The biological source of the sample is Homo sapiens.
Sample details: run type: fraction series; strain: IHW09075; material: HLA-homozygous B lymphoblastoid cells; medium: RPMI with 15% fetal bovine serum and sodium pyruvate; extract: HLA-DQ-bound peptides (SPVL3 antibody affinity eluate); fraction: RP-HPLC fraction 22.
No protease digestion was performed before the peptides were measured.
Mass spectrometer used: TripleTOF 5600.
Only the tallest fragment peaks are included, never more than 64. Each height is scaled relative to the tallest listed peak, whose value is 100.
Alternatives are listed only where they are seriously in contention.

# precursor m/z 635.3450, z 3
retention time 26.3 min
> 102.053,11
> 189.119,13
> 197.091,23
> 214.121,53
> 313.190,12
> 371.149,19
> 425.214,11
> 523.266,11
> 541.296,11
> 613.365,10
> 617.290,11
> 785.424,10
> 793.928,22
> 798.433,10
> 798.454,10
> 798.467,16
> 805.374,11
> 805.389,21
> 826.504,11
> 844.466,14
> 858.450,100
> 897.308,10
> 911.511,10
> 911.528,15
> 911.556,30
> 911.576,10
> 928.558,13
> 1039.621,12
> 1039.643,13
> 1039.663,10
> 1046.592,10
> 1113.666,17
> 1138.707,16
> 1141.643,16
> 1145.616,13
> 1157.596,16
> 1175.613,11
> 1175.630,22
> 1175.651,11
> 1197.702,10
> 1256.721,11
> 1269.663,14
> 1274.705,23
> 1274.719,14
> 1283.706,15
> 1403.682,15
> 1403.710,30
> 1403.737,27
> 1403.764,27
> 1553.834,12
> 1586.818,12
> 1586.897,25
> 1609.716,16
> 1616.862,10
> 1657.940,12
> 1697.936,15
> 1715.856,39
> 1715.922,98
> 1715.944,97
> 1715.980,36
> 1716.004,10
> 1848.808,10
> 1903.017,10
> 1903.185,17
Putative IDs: {"VNVEVTRIKVFDADEIG": "secure, 99%"}
Modified residues: none
Molecular formula: C84H138N22O28
Theoretical neutral mass: 1903.0051 Da
Precursor mass error: +4.2 ppm
Explained intensity: 35%
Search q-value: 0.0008
Species: Homo sapiens
Fragment annotation: 102.053: imm. E; 189.119: y2; 197.091: b2-NH3; 214.121: b2; 313.190: b3; 425.214: b4-NH3; 541.296: b5; 785.424: b14-NH3²⁺; 793.928: b14²⁺; 798.454: b7; 858.450: b15²⁺; 911.528: b8; 1039.621: b9; 1138.707: b10; 1586.818: b14; 1697.936: b15-H2O; 1715.922: b15